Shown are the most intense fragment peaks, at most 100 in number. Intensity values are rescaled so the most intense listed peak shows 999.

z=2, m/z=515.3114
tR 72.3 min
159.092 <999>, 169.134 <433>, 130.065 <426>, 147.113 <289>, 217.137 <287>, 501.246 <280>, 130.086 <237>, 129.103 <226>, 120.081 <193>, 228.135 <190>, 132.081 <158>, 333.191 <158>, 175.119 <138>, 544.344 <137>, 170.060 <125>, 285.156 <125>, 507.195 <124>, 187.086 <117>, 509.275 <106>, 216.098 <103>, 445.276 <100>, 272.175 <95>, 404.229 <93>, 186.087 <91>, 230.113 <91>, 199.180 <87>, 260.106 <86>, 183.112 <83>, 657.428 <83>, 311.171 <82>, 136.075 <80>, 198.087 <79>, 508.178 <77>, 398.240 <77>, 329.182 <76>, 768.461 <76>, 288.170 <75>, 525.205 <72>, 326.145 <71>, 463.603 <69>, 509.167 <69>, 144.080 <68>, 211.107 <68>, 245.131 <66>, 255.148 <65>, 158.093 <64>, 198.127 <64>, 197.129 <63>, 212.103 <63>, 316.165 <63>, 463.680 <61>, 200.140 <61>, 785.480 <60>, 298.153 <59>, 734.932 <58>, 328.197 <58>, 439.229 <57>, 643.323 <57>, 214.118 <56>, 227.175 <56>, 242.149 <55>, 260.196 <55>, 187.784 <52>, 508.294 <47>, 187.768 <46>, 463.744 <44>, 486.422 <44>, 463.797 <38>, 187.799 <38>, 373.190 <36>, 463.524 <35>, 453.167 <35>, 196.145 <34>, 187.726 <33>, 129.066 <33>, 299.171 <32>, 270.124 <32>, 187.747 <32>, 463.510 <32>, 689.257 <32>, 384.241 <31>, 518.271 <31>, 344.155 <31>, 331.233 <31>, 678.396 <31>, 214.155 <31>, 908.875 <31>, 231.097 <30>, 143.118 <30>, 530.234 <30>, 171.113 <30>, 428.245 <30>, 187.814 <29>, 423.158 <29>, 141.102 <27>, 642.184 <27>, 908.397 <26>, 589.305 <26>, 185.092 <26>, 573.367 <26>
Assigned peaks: y1 (147.113), y2 (260.196), y3 (331.233), y4 (445.276), y5 (544.344), y6 (657.428), y7 (785.480), b2 (245.131), b3 (373.190), y1-18 (129.103), y1-17 (130.086), y4-17 (428.245), y7-17 (768.461), a2 (217.137)
What it could be:
- IMQIVNALK: 99%
Elemental formula: C46H84N12O12S | Calculated mass: 1028.6052 Da | Mass error: +2.9 ppm | Source protein: Serine/threonine-protein kinase tousled-like 2 (TLK2, Q86UE8) | Protein's organism: Homo sapiens | Observed mass: 1028.608 Da | Residues the ladder does not order: I1-M2

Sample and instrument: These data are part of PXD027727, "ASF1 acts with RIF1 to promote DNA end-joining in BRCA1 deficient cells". This sample is of Homo sapiens origin. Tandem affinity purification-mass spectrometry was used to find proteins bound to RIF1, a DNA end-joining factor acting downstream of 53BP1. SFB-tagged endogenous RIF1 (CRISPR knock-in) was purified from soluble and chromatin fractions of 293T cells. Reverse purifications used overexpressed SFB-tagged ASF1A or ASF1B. Sample details: strain: HEK293T; material: cells; genotype: overexpression of SFB-tagged ASF1B; treatment: bait: SFB-ASF1B; extract: tandem affinity purification. Proteins were cut into peptides with trypsin. The measurements used Q Exactive HF as the mass spectrometer and HCD for fragmentation.